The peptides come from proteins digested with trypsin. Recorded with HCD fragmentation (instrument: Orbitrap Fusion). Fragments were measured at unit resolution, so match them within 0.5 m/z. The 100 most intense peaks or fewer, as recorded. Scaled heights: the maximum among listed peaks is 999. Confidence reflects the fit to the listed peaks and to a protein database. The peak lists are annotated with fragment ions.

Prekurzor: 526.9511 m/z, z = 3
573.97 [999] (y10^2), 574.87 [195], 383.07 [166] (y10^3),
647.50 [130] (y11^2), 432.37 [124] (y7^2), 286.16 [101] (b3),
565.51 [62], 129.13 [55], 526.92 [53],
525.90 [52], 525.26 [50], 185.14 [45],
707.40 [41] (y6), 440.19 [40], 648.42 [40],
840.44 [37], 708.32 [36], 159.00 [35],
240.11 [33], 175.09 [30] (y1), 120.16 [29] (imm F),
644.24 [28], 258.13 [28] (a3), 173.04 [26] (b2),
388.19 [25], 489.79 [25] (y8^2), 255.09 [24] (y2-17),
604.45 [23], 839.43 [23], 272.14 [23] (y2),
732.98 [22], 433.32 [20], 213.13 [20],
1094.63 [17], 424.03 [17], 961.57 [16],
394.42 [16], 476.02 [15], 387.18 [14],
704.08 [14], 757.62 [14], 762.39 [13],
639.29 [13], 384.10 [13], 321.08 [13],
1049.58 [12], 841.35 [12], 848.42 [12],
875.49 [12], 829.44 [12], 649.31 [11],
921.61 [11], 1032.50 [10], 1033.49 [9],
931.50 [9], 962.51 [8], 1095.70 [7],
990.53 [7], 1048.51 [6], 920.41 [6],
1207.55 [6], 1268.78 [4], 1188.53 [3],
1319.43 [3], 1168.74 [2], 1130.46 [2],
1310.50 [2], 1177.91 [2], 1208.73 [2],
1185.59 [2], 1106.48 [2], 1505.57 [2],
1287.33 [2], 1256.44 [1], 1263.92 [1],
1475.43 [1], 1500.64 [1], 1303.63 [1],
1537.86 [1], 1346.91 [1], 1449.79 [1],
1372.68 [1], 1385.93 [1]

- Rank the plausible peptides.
  GDLFPADRPPQLPR
Estimated confidence: very high

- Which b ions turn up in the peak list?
  b2 and b3.

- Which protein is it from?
  Heterogeneous nuclear ribonucleoprotein M isoform X1 (hnrnpm.L, A0A1L8HW32), residues 323 to 336 (not unique: other genes encoding it, 1).

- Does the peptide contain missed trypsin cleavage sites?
  No, none.